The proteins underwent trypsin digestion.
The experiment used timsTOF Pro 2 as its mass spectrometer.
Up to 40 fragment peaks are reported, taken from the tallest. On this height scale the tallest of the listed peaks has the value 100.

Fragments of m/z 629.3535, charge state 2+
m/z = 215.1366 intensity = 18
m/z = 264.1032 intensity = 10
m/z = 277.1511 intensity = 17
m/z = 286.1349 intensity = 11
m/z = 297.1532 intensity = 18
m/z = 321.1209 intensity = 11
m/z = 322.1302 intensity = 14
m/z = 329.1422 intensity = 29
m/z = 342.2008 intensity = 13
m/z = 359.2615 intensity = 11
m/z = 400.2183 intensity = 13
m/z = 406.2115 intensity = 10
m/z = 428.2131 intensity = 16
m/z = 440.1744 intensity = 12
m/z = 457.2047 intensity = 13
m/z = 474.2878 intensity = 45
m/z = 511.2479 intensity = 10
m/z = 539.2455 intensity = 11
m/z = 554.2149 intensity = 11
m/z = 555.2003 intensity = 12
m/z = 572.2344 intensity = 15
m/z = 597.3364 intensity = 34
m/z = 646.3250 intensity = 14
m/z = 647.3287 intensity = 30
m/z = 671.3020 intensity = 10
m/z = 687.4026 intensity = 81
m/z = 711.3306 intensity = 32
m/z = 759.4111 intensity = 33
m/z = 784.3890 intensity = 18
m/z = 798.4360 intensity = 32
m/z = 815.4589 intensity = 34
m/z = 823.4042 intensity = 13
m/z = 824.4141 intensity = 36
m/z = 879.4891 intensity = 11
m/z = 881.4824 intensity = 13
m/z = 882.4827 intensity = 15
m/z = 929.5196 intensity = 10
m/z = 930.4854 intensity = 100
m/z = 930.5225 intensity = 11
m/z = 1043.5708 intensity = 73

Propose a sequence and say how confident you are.
TLLDQGGVDVLK, 99%

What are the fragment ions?
359.2615: y3, 474.2878: y4, 687.4026: y7, 815.4589: y8, 930.4854: y9, 1043.5708: y10, 215.1366: b2, 798.4360: y8-NH3, 329.1422: int GGVD, 342.2008: int LLD

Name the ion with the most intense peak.
The ion observed at m/z 930.4854 is y9. It represents the last 9 residues (DQGGVDVLK), charge 1+.

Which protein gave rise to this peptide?
Cytochrome P450 4F3 (Cyp4f3, Q99N16), residues 277 to 288.

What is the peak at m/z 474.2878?
m/z 474.2878 is labelled y4, which refers to the last 4 residues (DVLK), charge 1+.